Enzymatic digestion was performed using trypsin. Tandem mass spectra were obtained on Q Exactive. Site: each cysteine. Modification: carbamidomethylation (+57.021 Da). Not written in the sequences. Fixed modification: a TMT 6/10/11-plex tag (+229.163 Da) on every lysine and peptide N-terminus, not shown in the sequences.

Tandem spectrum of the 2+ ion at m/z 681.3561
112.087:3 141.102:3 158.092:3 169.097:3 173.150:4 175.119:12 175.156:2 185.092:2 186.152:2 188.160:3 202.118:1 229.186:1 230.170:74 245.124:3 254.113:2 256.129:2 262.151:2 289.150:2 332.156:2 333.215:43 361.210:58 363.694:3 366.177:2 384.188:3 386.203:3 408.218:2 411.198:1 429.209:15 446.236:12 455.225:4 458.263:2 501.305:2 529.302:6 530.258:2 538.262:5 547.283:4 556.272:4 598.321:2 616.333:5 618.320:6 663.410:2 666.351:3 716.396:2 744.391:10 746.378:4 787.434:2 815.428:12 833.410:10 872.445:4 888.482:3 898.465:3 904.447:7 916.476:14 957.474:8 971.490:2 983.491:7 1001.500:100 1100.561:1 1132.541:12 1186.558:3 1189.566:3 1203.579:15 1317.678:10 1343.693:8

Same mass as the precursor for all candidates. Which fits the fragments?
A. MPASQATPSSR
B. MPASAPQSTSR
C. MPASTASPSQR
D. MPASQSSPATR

Option A.

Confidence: high, 99%
Ion assignments:
y1 175.119
y2 262.151
y4 446.236
y5 547.283
y6 618.320
y7 746.378
y8 833.410
y9 904.447
y10 1001.500
b1 361.210
b2 458.263
b3 529.302
b4 616.333
b5 744.391
b6 815.428
b7 916.476
b9 1100.561
y1-NH3 158.092
y2-NH3 245.124
y3-NH3 332.156
y4-NH3 429.209
y5-NH3 530.258
y10-H2O 983.491
b4-H2O 598.321
b7-H2O 898.465
a1 333.215
a3 501.305
a5 716.396
a6 787.434
a7 888.482
int PA-CO 141.102
int PA 169.097
int PS 185.092
int PAS 256.129
int PASQ 384.188
int PASQA 455.225
int PASQAT 556.272
R-NH3 immonium 112.087
tag ion 230.170